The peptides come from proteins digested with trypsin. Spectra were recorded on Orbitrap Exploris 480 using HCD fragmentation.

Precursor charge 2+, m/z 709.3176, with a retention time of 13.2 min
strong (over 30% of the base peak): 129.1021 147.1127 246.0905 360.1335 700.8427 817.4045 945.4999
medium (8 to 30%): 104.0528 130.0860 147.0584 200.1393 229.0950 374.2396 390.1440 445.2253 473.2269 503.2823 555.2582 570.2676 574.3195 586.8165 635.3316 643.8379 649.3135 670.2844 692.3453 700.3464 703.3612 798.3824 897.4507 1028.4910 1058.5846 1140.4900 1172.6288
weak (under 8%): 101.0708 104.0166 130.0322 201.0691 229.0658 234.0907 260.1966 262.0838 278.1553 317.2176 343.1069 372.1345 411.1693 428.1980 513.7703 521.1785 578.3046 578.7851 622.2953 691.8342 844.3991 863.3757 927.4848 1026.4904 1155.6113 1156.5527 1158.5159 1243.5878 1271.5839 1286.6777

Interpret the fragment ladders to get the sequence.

Neutral mass 1416.621 Da (precursor m/z 709.3176, 2+).

y series | from C-terminus | start H2O + H+ (19.018):
y1 147.1127: +128.0949 = K
y2 278.1553: +131.0426 = M
y4 555.2582: +277.1029 = perhaps N + Y (order unknown)
y5 670.2844: +115.0262 = D
y6 798.3824: +128.0980 = K
y7 897.4507: +99.0683 = V
y8 1028.4910: +131.0403 = M
y9 1156.5527: +128.0617 = Q
y10 1243.5878: +87.0351 = S
Remainder from the last y ion to MH+: 174.04 = perhaps A + C (order unknown)

b ladder as read from the N-terminus, with a proton (1.007) as the base:
b2 262.0838: +261.0765 = perhaps M(+15.99) + N (order unknown)
b3 390.1440: +128.0602 = Q
b4 521.1785: +131.0345 = M
b 863.3757: +342.1972 = perhaps R + W (order unknown)
b 1140.4900: +277.1143 = perhaps N + Y (order unknown)
MH+ minus water minus the last b ion: 259.13 = perhaps C + R, or K + M (order unknown)

Together the steps give [gap 174.04]SQMVKD[gap 277.1143]MK, with each open stretch written as its mass.

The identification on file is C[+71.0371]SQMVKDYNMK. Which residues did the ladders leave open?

C[+71.0371] weighs 174.046, for the gap of 174.04.
YN weighs 277.106, for the gap of 277.1143.
Peptide mass: 1416.620 Da (calculated).

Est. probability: 90%
Peak identities: Q immonium at 101.0708, M immonium at 104.0528, y1-H2O at 129.1021, y1-NH3 at 130.0860, a1 at 147.0584, y1 at 147.1127, a2 at 234.0907, b2 at 262.0838, y2 at 278.1553, b3-H2O at 372.1345, b3 at 390.1440, b4 at 521.1785, y4 at 555.2582, y9-NH3 2+ at 570.2676, y9 2+ at 578.7851, y10 2+ at 622.2953, y5 at 670.2844, y6 at 798.3824, b7 at 863.3757, y7 at 897.4507, y8 at 1028.4910, b9 at 1140.4900, y9 at 1156.5527, y10 at 1243.5878